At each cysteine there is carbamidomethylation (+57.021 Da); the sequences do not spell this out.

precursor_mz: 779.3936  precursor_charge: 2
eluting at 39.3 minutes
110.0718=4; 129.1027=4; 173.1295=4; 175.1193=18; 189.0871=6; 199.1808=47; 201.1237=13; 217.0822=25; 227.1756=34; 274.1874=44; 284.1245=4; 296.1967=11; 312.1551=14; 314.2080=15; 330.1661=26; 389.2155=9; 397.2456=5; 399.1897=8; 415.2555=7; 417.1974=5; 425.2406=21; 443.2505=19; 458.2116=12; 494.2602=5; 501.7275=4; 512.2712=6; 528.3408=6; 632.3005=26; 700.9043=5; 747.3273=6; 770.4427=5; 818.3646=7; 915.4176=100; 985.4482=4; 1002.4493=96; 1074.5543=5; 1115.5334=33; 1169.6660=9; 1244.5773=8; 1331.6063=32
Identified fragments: y1 +R 175.1193, y2 +V 274.1874, y3 +D 389.2155, y5 +QD 632.3005, y6 +D 747.3273, y7 +A 818.3646, y8 +P 915.4176, y8 2+ 458.2116, y9 +S 1002.4493, y9 2+ 501.7275, y10 +I 1115.5334, y11 +E 1244.5773, y12 +S 1331.6063, b2 +LL 227.1756, b3 +S 314.2080, b4 +E 443.2505, b3-H2O 296.1967, b4-H2O 425.2406, a2 199.1808, a4 415.2555, int LS-CO 173.1295, int SE-CO 189.0871, int LS 201.1237, int SE 217.0822, int PAD 284.1245, int LSE-H2O 312.1551, int LSE 330.1661, int SEIS 417.1974
Call: LLSEISPADQDDVR 99%
Modified residues: none
Chemical formula: C65H108N18O26
Calculated monoisotopic mass: 1556.7682 Da
Bond coverage: 11 of 13
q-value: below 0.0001
Measured neutral mass: 1556.773 Da
Order not fixed by the main ion series: Q10-D11

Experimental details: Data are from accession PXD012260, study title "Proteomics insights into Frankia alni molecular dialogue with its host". The sample originates from Frankia alni ACN14a. Sample details: strain: ACN14a. Protein cleavage by trypsin. The instrument used was Q Exactive.